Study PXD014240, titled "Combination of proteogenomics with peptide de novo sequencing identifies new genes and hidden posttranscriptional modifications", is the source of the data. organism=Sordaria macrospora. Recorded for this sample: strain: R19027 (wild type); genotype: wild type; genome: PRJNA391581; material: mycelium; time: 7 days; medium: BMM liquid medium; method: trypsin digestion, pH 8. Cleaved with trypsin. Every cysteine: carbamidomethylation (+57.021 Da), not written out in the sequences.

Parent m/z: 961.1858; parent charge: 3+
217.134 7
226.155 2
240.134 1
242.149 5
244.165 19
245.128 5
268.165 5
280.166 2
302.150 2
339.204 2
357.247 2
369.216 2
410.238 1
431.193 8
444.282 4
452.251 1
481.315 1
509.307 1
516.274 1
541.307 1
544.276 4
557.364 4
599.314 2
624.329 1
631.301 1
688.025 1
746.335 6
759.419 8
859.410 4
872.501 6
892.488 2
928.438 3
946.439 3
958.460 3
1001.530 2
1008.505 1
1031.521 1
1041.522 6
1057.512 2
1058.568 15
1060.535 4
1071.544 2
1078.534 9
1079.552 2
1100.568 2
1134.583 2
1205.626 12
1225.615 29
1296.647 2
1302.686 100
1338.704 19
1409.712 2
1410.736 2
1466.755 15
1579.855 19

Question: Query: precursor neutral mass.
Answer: Computed: 2880.536 Da. Method: (m/z − 1.00728) × 3.

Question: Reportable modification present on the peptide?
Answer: No modification to report.

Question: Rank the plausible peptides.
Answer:
  GLAPAVTTATLHDAFIPFGEISDISLPK: almost certain, 99%

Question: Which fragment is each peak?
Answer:
- 217.134: internal PF-CO
- 226.155: y2-H2O
- 240.134: internal APA
- 242.149: b3
- 244.165: y2
- 245.128: internal PF
- 268.165: internal PAV
- 302.150: internal PFG
- 339.204: b4
- 357.247: y3
- 410.238: b5
- 431.193: internal PFGE
- 444.282: y4
- 481.315: a6
- 509.307: b6
- 544.276: internal PFGEI
- 557.364: y5
- 759.419: y7
- 872.501: y8
- 1058.568: y10
- 1205.626: y11
- 1302.686: y12
- 1466.755: b15
- 1579.855: b16

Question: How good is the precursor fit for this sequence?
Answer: A theoretical m/z of 961.1830 puts the error at +2.9 ppm.

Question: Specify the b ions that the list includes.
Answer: b3, b4, b5, b6, b15 and b16.

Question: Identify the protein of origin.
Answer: RRM domain-containing protein (SMACR_06729, A0A8S8ZQ38), residues 108 to 135.